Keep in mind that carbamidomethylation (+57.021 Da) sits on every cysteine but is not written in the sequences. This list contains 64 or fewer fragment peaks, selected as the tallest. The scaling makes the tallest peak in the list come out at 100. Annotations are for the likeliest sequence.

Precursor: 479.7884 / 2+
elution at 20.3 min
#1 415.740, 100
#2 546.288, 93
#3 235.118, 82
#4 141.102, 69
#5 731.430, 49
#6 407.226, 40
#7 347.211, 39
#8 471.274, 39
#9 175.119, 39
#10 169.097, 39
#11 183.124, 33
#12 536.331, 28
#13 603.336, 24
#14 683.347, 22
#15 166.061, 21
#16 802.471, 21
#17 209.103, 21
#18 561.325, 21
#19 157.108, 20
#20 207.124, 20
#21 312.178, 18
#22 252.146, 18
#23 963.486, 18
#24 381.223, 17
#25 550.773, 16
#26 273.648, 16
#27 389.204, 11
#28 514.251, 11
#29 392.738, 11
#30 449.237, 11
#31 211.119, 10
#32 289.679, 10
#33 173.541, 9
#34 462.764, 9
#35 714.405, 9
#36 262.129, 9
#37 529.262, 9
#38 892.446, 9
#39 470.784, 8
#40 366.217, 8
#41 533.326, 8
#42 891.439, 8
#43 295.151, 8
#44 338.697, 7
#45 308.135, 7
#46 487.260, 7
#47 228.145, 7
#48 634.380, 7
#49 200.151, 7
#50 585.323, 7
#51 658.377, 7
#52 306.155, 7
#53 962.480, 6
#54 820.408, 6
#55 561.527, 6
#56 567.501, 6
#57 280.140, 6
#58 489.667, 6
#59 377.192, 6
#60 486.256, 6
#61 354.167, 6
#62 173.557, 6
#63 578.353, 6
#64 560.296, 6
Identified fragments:
381.223  y3
634.380  y5
731.430  y6
366.217  y6++
802.471  y7
228.145  b2
578.353  b5
289.679  b5++
714.405  y6-NH3
211.119  b2-NH3
561.325  b5-NH3
658.377  b6-NH3
200.151  a2
470.784  precursor-H2O++
471.274  precursor-NH3++
Proposed peptide: RAPPRPHK
Confidence: 95%
Could also be: none
Modifications: none
Formula: C42H71N17O9
Precursor mass error: +0.2 ppm
Stretches of unproven order: P4-R5, P6-K8
Probable co-eluting peptide: APAPHAAHHPHHR, charge 3, m/z 479.25; its peaks: b2 169.097, y1 175.119, y2 312.178, y3 449.237, y4 546.288, y5 683.347, y6 820.408, y7 891.439, y8 962.480

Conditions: The enzyme used for digestion was trypsin. Run on Orbitrap Fusion.